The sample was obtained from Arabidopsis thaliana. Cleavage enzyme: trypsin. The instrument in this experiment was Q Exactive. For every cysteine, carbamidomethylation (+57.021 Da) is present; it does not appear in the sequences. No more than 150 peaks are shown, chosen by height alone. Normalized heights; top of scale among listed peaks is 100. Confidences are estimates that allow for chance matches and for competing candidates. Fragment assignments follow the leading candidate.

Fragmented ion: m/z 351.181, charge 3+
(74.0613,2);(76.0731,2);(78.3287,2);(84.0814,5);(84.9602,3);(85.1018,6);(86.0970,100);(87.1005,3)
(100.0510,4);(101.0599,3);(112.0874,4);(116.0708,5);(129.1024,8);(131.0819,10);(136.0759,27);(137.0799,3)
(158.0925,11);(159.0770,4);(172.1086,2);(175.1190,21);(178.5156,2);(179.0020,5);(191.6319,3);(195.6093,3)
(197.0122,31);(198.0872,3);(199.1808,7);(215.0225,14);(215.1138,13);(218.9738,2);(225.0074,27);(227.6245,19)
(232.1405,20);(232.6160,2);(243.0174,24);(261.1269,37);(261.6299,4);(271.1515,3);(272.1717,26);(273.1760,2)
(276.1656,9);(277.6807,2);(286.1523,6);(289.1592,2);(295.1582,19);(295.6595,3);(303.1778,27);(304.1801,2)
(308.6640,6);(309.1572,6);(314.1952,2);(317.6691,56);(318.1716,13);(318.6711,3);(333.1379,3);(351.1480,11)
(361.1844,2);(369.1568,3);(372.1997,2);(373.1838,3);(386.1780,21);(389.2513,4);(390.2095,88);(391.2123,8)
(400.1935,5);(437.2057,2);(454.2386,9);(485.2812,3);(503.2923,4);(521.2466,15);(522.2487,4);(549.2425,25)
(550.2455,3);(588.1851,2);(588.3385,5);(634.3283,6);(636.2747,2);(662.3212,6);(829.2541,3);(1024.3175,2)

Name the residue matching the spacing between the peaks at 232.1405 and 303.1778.
The gap equals 71.0373 and corresponds to alanine (A), which has a residue mass of 71.0371.

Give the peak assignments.
mz,ion
86.0970,imm L/I
87.1005,imm L/I isotope
112.0874,imm R-17
131.0819,internal SA-28
136.0759,imm Y
137.0799,imm Y isotope
158.0925,y1-17
159.0770,internal SA
175.1190,y1
195.6093,y4(2+)
215.1138,y2-17
232.1405,y2
271.1515,b3
286.1523,y3-17
303.1778,y3
304.1801,y3 isotope
372.1997,y4-18
373.1838,y4-17
386.1780,b4
390.2095,y4
391.2123,y4 isotope
485.2812,y5-18
503.2923,y5
521.2466,a5
522.2487,a5 isotope
549.2425,b5
550.2455,b5 isotope
634.3283,a6
662.3212,b6

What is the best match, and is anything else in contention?
GGRDYLSAGR
Confidence: 99%
Alternatives: none close

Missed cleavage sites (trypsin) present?
Yes; the enzyme missed 1, after R3.

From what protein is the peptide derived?
Lung seven transmembrane receptor family protein (AN1_LOCUS24389, A0A654G766), residues 161 to 170; it is shared, with other genes numbering 4.

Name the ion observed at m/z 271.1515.
The peak at m/z 271.1515 is assigned to b3, which represents the first 3 residues (GGR), charge 1+.